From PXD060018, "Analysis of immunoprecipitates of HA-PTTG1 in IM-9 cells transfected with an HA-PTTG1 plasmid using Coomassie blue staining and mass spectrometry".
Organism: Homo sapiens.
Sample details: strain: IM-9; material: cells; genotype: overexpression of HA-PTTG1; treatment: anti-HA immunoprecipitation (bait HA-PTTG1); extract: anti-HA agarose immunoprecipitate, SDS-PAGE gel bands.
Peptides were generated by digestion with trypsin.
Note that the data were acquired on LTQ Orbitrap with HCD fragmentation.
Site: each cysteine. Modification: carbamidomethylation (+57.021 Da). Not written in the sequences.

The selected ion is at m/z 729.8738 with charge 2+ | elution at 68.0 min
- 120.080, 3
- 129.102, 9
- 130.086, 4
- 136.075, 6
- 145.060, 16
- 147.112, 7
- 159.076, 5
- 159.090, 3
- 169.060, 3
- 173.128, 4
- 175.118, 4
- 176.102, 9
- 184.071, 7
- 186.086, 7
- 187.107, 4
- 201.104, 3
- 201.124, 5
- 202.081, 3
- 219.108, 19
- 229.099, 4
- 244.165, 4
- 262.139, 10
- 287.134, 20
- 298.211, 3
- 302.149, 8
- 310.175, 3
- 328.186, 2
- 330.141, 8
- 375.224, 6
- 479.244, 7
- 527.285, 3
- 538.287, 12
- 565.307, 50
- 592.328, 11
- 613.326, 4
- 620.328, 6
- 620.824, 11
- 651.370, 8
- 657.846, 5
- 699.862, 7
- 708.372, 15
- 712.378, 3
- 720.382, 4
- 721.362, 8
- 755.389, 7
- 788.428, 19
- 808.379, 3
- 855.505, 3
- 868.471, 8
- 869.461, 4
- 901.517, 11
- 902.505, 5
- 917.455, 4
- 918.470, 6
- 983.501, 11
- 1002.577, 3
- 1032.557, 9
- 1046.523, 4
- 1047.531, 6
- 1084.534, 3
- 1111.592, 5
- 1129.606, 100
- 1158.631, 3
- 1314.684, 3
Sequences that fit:
* [+43.0058]-TGQPMIHIYLDK, highly likely
Modified residues: carbamylation on the N-terminus | Molecular formula: C65H103N17O19S | Monoisotopic mass: 1457.7337 Da | Cleavages seen: 11 of 11 | From protein: RNA-binding protein EWS (EWSR1, Q01844) | Location: 393-404 | Organism: Homo sapiens | Order not shown by the fragments: none
Annotated peaks:
- 120.080, 3 "?"
- 129.102, 9 "y1-H2O"
- 130.086, 4 "y1-NH3"
- 136.075, 6 "Imm-Y"
- 145.060, 16 "b1"
- 147.112, 7 "y1"
- 159.076, 5 "?"
- 159.090, 3 "?"
- 169.060, 3 "?"
- 173.128, 4 "?"
- 175.118, 4 "?"
- 176.102, 9 "?"
- 184.071, 7 "b2-H2O"
- 186.086, 7 "internal GQ"
- 187.107, 4 "?"
- 201.104, 3 "internal PM-CO"
- 201.124, 5 "?"
- 202.081, 3 "b2"
- 219.108, 19 "?"
- 229.099, 4 "internal PM"
- 244.165, 4 "?"
- 262.139, 10 "y2"
- 287.134, 20 "?"
- 298.211, 3 "?"
- 302.149, 8 "a3"
- 310.175, 3 "?"
- 328.186, 2 "?"
- 330.141, 8 "b3"
- 375.224, 6 "y3"
- 479.244, 7 "internal PMIH"
- 527.285, 3 "?"
- 538.287, 12 "y4"
- 565.307, 50 "y9++"
- 592.328, 11 "internal PMIHI"
- 613.326, 4 "?"
- 620.328, 6 "y10-H2O++"
- 620.824, 11 "y10-NH3++"
- 651.370, 8 "y5"
- 657.846, 5 "y11++"
- 699.862, 7 "?"
- 708.372, 15 "?"
- 712.378, 3 "?"
- 720.382, 4 "?"
- 721.362, 8 "parent-NH3++"
- 755.389, 7 "internal PMIHIY"
- 788.428, 19 "y6"
- 808.379, 3 "b7"
- 855.505, 3 "?"
- 868.471, 8 "?"
- 869.461, 4 "?"
- 901.517, 11 "y7"
- 902.505, 5 "?"
- 917.455, 4 "?"
- 918.470, 6 "?"
- 983.501, 11 "?"
- 1002.577, 3 "?"
- 1032.557, 9 "y8"
- 1046.523, 4 "?"
- 1047.531, 6 "?"
- 1084.534, 3 "b9"
- 1111.592, 5 "y9-H2O"
- 1129.606, 100 "y9"
- 1158.631, 3 "?"
- 1314.684, 3 "y11"